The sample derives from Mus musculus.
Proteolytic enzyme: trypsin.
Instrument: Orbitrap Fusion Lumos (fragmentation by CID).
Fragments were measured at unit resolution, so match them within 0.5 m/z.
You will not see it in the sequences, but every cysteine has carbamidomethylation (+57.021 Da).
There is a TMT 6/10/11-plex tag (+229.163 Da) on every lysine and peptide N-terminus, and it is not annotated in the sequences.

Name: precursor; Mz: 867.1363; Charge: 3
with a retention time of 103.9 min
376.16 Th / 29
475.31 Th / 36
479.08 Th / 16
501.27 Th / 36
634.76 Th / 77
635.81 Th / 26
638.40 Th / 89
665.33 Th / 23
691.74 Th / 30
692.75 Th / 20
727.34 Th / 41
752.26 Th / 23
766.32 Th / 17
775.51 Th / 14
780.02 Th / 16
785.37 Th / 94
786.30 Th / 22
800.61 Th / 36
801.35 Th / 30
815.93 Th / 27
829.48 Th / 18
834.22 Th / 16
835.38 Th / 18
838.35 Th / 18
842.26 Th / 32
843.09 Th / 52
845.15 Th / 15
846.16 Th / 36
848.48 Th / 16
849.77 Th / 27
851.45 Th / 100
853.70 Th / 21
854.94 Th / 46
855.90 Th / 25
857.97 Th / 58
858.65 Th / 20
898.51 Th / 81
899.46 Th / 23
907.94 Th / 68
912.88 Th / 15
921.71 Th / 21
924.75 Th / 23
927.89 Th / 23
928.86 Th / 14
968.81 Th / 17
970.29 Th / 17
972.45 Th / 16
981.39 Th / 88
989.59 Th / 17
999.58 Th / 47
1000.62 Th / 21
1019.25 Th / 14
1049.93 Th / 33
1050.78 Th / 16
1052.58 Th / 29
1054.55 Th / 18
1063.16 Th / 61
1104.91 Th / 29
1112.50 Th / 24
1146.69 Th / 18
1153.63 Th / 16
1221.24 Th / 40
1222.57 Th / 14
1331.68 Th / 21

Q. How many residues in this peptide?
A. Residue count: 19.

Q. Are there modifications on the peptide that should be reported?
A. No, nothing to report.

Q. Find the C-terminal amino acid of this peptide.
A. The residue is lysine (K).

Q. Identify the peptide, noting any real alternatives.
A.
1) RDPSSVPNADNAFTLFYVK, 0.99

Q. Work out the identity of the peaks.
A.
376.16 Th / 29 [y1]
475.31 Th / 36 [y2]
479.08 Th / 16 [?]
501.27 Th / 36 [b2]
634.76 Th / 77 [b10++]
635.81 Th / 26 [?]
638.40 Th / 89 [y3]
665.33 Th / 23 [?]
691.74 Th / 30 [b11++]
692.75 Th / 20 [?]
727.34 Th / 41 [b12++]
752.26 Th / 23 [?]
766.32 Th / 17 [?]
775.51 Th / 14 [?]
780.02 Th / 16 [?]
785.37 Th / 94 [y4]
786.30 Th / 22 [y4 M+1]
800.61 Th / 36 [?]
801.35 Th / 30 [b13++]
815.93 Th / 27 [?]
829.48 Th / 18 [?]
834.22 Th / 16 [?]
835.38 Th / 18 [?]
838.35 Th / 18 [?]
842.26 Th / 32 [?]
843.09 Th / 52 [?]
845.15 Th / 15 [?]
846.16 Th / 36 [?]
848.48 Th / 16 [?]
849.77 Th / 27 [?]
851.45 Th / 100 [b14++]
853.70 Th / 21 [?]
854.94 Th / 46 [?]
855.90 Th / 25 [?]
857.97 Th / 58 [?]
858.65 Th / 20 [?]
898.51 Th / 81 [y5]
899.46 Th / 23 [y5 M+1]
907.94 Th / 68 [b15++]
912.88 Th / 15 [?]
921.71 Th / 21 [?]
924.75 Th / 23 [?]
927.89 Th / 23 [?]
928.86 Th / 14 [?]
968.81 Th / 17 [?]
970.29 Th / 17 [?]
972.45 Th / 16 [b16-H2O++]
981.39 Th / 88 [b16++]
989.59 Th / 17 [?]
999.58 Th / 47 [y6]
1000.62 Th / 21 [y6 M+1]
1019.25 Th / 14 [?]
1049.93 Th / 33 [y17++]
1050.78 Th / 16 [?]
1052.58 Th / 29 [?]
1054.55 Th / 18 [?]
1063.16 Th / 61 [b17++]
1104.91 Th / 29 [?]
1112.50 Th / 24 [b18++]
1146.69 Th / 18 [y7]
1153.63 Th / 16 [b9]
1221.24 Th / 40 [?]
1222.57 Th / 14 [?]
1331.68 Th / 21 [y9]